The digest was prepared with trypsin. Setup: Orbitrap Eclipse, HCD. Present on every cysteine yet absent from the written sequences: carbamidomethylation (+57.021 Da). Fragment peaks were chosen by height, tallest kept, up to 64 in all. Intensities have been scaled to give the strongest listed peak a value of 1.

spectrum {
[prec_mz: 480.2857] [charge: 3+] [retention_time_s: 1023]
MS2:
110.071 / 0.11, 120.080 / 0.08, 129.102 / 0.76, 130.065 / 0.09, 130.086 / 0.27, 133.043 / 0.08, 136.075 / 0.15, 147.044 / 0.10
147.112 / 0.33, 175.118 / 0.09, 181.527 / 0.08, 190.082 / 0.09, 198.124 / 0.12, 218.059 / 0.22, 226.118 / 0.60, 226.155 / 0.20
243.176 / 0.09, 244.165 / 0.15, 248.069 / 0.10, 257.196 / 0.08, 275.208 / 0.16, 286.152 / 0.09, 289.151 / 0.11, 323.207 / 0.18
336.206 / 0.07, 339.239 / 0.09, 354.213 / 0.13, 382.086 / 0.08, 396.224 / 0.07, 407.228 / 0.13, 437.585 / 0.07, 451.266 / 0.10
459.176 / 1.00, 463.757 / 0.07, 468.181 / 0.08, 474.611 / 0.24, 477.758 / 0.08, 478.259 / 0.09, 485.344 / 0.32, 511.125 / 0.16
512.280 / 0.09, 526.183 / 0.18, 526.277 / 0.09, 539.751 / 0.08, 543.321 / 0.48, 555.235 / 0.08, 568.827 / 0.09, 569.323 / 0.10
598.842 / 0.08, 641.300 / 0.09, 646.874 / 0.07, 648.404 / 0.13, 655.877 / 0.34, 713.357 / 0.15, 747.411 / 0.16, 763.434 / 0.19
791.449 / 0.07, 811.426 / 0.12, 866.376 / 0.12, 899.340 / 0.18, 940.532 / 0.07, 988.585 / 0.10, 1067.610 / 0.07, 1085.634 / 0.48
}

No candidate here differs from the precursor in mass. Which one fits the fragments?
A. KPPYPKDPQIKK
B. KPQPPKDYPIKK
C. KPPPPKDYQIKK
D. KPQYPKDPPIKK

Answer: B

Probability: 99%
Peak assignments: 129.102: y1-H2O; 226.118: PQ internal; 543.321: y9++; 1085.634: y9; 655.877: y11++; 147.112: y1; 485.344: y4; 130.086: y1-NH3; 474.611: precursor-NH3+++; 226.155: b2; 763.434: y6; 323.207: PPK internal; 275.208: y2; 136.075: Imm-Y; 354.213: b3; 648.404: y5; 198.124: PQ-CO internal; 988.585: y8; 451.266: b4; 339.239: PIK internal; 526.277: b9++; 478.259: b8++ isotope; 243.176: y4++; 598.842: y10-NH3++; 257.196: y2-H2O; 477.758: b8++; 437.585: y11+++; 646.874: b11++; 336.206: b3-H2O; 396.224: b7++